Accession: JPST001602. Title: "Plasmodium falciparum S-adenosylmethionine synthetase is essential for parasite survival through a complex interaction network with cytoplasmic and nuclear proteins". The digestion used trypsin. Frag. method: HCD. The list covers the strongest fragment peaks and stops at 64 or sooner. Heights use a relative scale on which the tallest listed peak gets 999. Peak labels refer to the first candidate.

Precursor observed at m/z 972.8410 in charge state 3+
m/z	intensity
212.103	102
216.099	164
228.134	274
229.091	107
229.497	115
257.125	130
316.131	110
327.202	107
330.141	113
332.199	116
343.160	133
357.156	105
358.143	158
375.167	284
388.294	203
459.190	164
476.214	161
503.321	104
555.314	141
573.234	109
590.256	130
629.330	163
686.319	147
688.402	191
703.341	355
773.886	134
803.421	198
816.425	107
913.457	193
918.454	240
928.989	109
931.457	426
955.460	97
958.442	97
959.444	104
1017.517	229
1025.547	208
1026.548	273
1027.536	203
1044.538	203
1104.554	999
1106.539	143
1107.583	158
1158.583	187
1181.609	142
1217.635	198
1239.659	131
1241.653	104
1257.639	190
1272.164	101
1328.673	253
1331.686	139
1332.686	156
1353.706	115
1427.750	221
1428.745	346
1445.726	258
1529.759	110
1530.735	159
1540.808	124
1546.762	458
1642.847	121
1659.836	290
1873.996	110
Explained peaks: 388.29 y3 +KIK; 503.32 y4 +D; 688.40 y6 +NA; 803.42 y7 +D; 918.45 y8 +D; 1017.52 y9 +V; 1104.55 y10 +S; 1217.64 y11 +I; 1331.69 y12 +N; 1445.73 y13 +N; 1546.76 y14 +T; 773.89 y14^2; 1659.84 y15 +I; 1107.58 y20^2; 212.10 b2 +NP; 375.17 b3 +Y; 476.21 b4 +T; 590.26 b5 +N; 703.34 b6 +I; 816.43 b7 +L; 931.46 b8 +D; 1044.54 b9 +I; 1158.58 b10 +N; 1257.64 b11 +V; 1529.76 y14-NH3; 1642.85 y15-NH3; 357.16 b3-H2O; 358.14 b3-NH3; 459.19 b4-NH3; 573.23 b5-NH3; 686.32 b6-NH3; 913.46 b8-H2O; 1239.66 b11-H2O; 1353.71 b12-NH3; 216.10 int(TN); 228.13 int(NI); 229.09 int(NN); 327.20 int(INV); 330.14 int(TNN); 343.16 int(DIN); 1332.69 y12 iso1
First choice: NPYTNILDINVITNNISVDDNADKIK, probability 90%; or PNYTNILDINVITNNISVDDNADKIK, probability 10%
The peaks leave doubt about the order of one residue pair.
Mods: none | Elemental formula: C126H206N34O45 | Precursor error: +4.6 ppm | Bonds covered: 21 of 25 | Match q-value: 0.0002 | Precursor neutral mass: 2915.501 Da | Residues whose order the peaks leave open: N1-P2, N21-A22, K24-K26